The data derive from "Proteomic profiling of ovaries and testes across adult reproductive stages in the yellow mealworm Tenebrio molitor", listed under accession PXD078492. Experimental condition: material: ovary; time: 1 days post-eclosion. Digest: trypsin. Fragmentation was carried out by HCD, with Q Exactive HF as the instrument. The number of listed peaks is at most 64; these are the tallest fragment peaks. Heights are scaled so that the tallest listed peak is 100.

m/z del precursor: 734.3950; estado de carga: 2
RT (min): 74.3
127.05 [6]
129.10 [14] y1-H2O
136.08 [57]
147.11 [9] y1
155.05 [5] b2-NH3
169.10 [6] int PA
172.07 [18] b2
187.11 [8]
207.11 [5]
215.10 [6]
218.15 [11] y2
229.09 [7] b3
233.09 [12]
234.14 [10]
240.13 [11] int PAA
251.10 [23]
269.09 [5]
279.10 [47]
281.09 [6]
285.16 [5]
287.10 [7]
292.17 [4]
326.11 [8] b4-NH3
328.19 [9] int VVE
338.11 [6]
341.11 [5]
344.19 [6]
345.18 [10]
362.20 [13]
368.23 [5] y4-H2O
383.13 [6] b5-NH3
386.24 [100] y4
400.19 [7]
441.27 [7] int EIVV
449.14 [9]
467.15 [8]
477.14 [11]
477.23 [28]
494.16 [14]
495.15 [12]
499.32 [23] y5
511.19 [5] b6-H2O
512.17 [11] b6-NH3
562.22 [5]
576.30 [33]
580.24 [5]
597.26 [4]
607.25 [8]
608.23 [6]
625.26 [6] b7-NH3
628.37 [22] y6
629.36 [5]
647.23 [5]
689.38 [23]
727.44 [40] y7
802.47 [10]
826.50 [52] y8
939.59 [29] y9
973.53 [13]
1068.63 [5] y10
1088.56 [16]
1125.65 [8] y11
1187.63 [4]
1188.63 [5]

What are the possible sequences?
GNGNGEIVVELPAAK
How sure: 99%
Another precursor seems to contribute: YDVDGNLIVDQSK, charge 2, m/z 733.36; its peaks: 234.14 y2, 279.10 b2, 362.20 y3, 477.23 y4, 576.30 y5, 689.38 y6, 802.47 y7, 973.53 y9, 1088.56 y10, 1187.63 y11